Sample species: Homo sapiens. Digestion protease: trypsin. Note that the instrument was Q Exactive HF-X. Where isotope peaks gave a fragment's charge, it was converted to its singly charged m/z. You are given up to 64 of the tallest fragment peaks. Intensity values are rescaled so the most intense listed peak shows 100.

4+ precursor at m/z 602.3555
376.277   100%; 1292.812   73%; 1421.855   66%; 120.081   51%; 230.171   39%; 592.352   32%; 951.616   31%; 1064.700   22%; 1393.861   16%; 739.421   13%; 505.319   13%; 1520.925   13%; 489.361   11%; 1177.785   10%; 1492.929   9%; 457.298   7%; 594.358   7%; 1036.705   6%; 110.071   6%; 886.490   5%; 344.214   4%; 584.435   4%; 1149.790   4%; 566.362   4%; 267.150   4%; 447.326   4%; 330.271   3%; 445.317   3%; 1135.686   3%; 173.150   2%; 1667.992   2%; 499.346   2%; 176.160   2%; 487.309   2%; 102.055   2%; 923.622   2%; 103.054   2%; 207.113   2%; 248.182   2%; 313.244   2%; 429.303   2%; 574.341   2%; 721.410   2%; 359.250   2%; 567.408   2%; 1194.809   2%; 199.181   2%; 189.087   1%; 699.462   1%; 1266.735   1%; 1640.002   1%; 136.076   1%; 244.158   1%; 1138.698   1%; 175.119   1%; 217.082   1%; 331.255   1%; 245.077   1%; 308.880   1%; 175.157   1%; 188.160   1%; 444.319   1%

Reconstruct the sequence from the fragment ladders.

Neutral mass 2405.393 Da (precursor m/z 602.3555, 4+).

For the y series, read from the C-terminus and start from water plus a proton (19.018):
y1 376.277: +357.259 = K(+229.16)
y2 505.319: +129.042 = E
y3 592.352: +87.033 = S
y4 739.421: +147.069 = F
y5 886.490: +147.069 = F
From the last y ion to the intact peptide (MH+): 1519.91 = an open gap

The b series goes from the N-terminus, and its starting value is a proton (1.007):
b1 344.214: +343.207 = N with the terminal +229.16
b2 457.298: +113.084 = L/I
b3 594.358: +137.060 = H
b4 951.616: +357.258 = K(+229.16)
b5 1064.700: +113.084 = L/I
b6 1177.785: +113.085 = L/I
b7 1292.812: +115.027 = D
b8 1421.855: +129.043 = E
b9 1520.925: +99.070 = V
b10 1667.992: +147.067 = F

The matched sequence, [TMT6plex]-NIHK[TMT6plex]LLDEVFFSEK[TMT6plex], has a theoretical mass of 2405.393 Da. The mass differences alone cannot distinguish L from I.

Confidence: 99%
Fragment ions:
mz,ion
102.055,imm(E)
110.071,imm(H)
120.081,imm(F)
189.087,internal SE-CO
217.082,internal SE
230.171,cleaved tag
244.158,y2-H2O++
245.077,internal DE
344.214,b1
359.250,y1-NH3
376.277,y1
429.303,a2
457.298,b2
487.309,y2-H2O
505.319,y2
566.362,a3
574.341,y3-H2O
584.435,internal K[TMT6plex]LL
592.352,y3
594.358,b3
699.462,internal K[TMT6plex]LLD
721.410,y4-H2O
739.421,y4
886.490,y5
923.622,a4
951.616,b4
1036.705,a5
1064.700,b5
1149.790,a6
1177.785,b6
1292.812,b7
1393.861,a8
1421.855,b8
1492.929,a9
1520.925,b9
1640.002,a10
1667.992,b10